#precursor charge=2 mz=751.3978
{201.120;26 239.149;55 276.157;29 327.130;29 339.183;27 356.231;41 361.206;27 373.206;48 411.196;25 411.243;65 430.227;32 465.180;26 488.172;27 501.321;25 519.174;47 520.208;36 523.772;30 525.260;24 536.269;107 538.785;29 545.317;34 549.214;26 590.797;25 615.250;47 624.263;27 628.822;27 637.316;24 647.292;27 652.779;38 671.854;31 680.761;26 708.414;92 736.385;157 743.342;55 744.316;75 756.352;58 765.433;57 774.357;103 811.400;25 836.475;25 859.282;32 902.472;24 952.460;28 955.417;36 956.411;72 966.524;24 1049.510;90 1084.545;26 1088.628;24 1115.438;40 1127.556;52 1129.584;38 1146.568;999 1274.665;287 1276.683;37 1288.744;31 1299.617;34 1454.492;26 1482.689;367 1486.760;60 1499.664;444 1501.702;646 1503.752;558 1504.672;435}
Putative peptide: VQKPPTDVTYPEK
Match confidence: 0.99
PTMs: none | Theoretical neutral mass: 1500.7824 Da | Intensity explained: 31% | Backbone bonds with an ion: 9 of 12 | Order not shown by the fragments: V1-Q2, T6-D7, E12-K13
Fragment ions:
ion	m/z
y2+	276.157
y3+	373.206
y4+	536.269
y5+	637.316
y6+	736.385
y8+	952.460
y9+	1049.510
y9++	525.260
y10+	1146.568
y11+	1274.665
b3+	356.231
b9+	966.524
b10+	1129.584
y11-H2O++	628.822

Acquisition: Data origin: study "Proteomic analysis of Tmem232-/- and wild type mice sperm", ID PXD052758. The origin of the sample is Mus musculus. Sample details: material: sperm from caudal epididymis; time: 8 weeks old; multiplexed genotypes: Tmem232 knockout and wild type. enzyme=trypsin. Tandem mass spectra were obtained on timsTOF Pro. Fragment peaks have been charge-reduced to 1+ wherever their charge could be determined.